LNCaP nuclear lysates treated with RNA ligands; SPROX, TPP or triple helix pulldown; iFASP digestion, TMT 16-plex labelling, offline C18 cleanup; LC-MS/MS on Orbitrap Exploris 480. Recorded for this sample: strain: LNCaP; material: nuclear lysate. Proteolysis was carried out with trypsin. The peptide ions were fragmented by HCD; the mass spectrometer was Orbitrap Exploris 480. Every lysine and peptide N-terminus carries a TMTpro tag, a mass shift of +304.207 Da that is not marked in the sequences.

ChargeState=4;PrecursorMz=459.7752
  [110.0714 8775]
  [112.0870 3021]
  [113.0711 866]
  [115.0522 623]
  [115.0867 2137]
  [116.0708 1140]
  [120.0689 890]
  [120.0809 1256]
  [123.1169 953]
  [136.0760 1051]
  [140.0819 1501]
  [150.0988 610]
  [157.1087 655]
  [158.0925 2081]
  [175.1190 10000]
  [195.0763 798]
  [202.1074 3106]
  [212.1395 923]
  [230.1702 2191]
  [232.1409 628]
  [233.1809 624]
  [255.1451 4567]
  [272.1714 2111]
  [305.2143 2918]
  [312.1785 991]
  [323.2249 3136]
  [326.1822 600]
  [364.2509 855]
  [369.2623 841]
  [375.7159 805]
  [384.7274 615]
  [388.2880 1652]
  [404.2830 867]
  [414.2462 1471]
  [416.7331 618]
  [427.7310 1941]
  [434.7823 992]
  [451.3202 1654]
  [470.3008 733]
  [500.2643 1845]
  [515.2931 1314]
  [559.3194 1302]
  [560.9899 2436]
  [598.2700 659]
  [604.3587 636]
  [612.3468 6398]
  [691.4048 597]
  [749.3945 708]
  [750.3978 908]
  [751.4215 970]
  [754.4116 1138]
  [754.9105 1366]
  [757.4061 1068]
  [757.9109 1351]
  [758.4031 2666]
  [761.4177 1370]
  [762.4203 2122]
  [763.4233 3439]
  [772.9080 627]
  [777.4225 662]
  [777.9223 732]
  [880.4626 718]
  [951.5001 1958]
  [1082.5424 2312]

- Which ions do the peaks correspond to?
  175.1190: y1, 272.1714: y2, 414.2462: y4, 515.2931: y5, 612.3468: y6, 384.7274: y7^2, 369.2623: b1^2, 434.7823: b2^2, 470.3008: b3^2, 157.1087: y1-H2O, 158.0925: y1-NH3, 255.1451: y2-NH3, 326.1822: y3-NH3, 751.4215: y7-NH3, 880.4626: y8-NH3, 951.5001: y9-NH3, 1082.5424: y10-NH3, 604.3587: b5-NH3^2, 112.0870: immonium R-NH3, 305.2143: cleaved tag

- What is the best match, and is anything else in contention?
  - KMAERPTAAPR: 99%

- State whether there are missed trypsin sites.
  After K1; 1 in total.